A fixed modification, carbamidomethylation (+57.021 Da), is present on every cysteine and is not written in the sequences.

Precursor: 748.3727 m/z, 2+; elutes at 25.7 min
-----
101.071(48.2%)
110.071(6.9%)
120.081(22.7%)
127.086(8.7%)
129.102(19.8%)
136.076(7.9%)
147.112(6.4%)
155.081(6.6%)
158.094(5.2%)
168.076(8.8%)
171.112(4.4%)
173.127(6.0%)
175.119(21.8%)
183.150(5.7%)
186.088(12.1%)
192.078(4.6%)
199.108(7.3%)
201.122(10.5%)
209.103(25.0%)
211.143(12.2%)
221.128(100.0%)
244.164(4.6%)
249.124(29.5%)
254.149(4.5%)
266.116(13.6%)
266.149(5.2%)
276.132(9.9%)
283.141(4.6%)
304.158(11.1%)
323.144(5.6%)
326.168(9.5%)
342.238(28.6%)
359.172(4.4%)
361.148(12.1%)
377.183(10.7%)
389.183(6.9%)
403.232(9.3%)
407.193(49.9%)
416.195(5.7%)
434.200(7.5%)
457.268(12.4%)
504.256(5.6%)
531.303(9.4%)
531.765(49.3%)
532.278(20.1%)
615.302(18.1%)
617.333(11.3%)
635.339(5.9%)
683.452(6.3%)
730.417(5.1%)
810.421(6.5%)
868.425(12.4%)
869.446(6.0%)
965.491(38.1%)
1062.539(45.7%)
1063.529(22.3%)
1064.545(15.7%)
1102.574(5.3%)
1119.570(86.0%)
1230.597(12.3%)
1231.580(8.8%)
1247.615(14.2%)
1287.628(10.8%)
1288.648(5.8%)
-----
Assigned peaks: 175.12 y1; 1102.57 y9; 1287.63 y11; 209.10 b2; 323.14 b3; 158.09 y1-17; 110.07 immonium H
Peptide: AHNADVNVISWNR
Probability correct: 90%
Molecular formula: C64H98N22O20
Theoretical neutral mass: 1494.7328 Da
Matched intensity: 8%
Cleavages seen: 4 of 12
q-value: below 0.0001
Precursor neutral mass: 1494.731 Da

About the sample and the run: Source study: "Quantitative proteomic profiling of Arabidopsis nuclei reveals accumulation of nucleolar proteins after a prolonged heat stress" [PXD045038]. The sample was sourced from Arabidopsis thaliana. Sample details: strain: Col-0; material: seedling nuclei; time: 15-day-old seedlings; medium: MS medium with 1% sucrose; extract: nuclear protein extract. Protease used: trypsin. Tandem mass spectra were obtained on Q Exactive Plus.